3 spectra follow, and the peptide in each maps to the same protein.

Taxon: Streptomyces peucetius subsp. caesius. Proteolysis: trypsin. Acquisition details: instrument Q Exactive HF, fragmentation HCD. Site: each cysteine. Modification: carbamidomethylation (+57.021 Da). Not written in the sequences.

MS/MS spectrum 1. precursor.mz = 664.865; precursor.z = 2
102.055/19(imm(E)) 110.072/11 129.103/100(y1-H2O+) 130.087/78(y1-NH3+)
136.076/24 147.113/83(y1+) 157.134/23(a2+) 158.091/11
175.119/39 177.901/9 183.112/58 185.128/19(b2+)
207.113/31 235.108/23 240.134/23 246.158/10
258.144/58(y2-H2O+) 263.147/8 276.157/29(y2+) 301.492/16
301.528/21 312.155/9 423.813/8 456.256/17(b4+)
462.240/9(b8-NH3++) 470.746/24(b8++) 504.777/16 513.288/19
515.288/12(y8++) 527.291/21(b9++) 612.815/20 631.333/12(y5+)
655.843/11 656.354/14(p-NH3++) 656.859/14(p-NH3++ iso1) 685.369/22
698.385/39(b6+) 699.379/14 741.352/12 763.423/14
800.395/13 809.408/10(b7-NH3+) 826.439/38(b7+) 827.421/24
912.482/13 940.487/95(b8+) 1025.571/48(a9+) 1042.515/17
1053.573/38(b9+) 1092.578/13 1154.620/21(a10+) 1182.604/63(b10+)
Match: IADRIEQNLEK (99%)

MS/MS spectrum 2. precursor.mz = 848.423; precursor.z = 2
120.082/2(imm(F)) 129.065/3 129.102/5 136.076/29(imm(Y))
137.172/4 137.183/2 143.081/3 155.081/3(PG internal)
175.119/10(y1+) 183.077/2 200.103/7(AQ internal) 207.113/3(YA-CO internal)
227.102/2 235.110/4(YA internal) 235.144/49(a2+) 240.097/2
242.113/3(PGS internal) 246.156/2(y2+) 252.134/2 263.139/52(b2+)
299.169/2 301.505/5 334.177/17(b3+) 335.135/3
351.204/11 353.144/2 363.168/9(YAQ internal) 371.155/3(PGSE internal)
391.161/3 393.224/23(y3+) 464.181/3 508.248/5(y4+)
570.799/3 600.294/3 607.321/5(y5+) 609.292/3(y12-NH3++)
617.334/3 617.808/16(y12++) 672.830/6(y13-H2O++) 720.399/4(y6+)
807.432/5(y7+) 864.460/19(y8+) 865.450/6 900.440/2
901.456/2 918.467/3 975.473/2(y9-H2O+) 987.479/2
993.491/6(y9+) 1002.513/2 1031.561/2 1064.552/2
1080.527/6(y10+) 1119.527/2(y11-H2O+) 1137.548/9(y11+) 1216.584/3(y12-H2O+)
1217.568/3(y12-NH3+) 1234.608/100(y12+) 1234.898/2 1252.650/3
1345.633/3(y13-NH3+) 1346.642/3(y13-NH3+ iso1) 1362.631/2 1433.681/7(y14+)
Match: VYAQPGSEGSIVDFAR (99%)

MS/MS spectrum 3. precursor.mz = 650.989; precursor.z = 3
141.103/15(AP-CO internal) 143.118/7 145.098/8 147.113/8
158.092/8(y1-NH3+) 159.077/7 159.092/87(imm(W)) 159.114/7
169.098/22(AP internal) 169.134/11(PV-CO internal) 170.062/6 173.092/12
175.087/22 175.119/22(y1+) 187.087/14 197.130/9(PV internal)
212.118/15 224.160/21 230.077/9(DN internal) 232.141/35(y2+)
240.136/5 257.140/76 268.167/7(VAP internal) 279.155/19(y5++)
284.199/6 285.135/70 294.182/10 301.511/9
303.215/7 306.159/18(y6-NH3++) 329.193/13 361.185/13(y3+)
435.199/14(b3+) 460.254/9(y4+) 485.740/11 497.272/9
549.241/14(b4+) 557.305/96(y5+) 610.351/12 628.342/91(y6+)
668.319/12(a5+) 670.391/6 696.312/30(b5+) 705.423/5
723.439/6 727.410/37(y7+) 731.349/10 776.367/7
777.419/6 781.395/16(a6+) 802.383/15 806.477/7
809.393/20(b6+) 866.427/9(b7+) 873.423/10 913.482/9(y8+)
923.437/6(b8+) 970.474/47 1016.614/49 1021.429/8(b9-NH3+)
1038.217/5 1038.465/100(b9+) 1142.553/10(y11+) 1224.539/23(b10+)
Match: RYDNFIGGDWVAPVEGR (99%)

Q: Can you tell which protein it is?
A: Aldehyde dehydrogenase family protein (OGH68_24875, A0ABY6IBK7).

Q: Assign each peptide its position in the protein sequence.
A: VYAQPGSEGSIVDFAR (2-17), RYDNFIGGDWVAPVEGR (18-34), IADRIEQNLEK (87-97).

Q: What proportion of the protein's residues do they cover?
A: 9% coverage, from 44 of 505 residues.